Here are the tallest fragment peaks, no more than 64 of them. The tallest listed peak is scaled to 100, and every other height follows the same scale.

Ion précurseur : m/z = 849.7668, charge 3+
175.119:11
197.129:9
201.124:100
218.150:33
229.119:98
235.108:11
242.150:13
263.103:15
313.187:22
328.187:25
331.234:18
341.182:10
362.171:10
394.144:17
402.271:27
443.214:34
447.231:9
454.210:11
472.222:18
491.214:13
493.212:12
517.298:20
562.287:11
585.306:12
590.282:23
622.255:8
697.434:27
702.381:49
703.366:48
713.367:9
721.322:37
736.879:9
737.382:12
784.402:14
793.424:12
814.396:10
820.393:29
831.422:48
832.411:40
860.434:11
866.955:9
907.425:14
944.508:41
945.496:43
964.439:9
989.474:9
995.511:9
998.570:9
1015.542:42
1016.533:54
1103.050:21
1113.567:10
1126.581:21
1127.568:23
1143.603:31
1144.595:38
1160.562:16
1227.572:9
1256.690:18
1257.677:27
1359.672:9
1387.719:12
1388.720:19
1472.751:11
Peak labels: 218.150 y2 +AK; 331.234 y3 +I; 402.271 y4 +A; 702.381 y7 +GEN; 831.422 y8 +E; 944.508 y9 +L; 1015.542 y10 +A; 1143.603 y11 +Q; 1256.690 y12 +I; 1387.719 y13 +M; 229.119 b2 +DL; 328.187 b3 +V; 443.214 b4 +D; 590.282 b5 +F; 721.322 b6 +M; 820.393 b7 +V; 907.425 b8 +S; 964.439 b9 +G; 1160.562 b11 +PV; 814.396 y8-NH3; 1126.581 y11-NH3; 201.124 a2; 562.287 a5; 197.129 int. PV; 235.108 int. DF-CO; 242.150 int. IQ; 263.103 int. DF; 313.187 int. IQA; 341.182 int. VSGP; 362.171 int. VDF; 394.144 int. DFM; 493.212 int. VDFM; 1388.720 y13 iso1
Candidate peptides:
  DLVDFMVSGPVMIQALEGENAIAK	99%
Modifications: none; Chemical formula: C112H183N27O36S2; Error: +1.0 ppm; Backbone bonds with an ion: 18 of 23; Source protein: Nucleoside diphosphate kinase (ndk, Q0K958); Protein positions: 62-85; Observed mass: 2546.279 Da; Residues the ladder does not order: D1-L2, P10-V11, G18-N20, A23-K24

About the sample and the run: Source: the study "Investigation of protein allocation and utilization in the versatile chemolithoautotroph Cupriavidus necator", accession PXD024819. Origin (species): Cupriavidus necator H16. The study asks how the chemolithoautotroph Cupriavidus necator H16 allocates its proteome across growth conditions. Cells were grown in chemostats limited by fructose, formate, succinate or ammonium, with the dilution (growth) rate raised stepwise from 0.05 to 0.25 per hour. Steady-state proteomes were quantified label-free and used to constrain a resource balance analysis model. The sample: strain: H16 (DSM 428); genome: GCA_000009285.2; material: whole cells; setting: chemostat steady state; medium: minimal medium, ammonium limitation (fructose carbon source); dilution rate: 0.25 per hour. Proteins were proteolysed with trypsin. The instrument in this experiment was Q Exactive HF; ions were fragmented by HCD.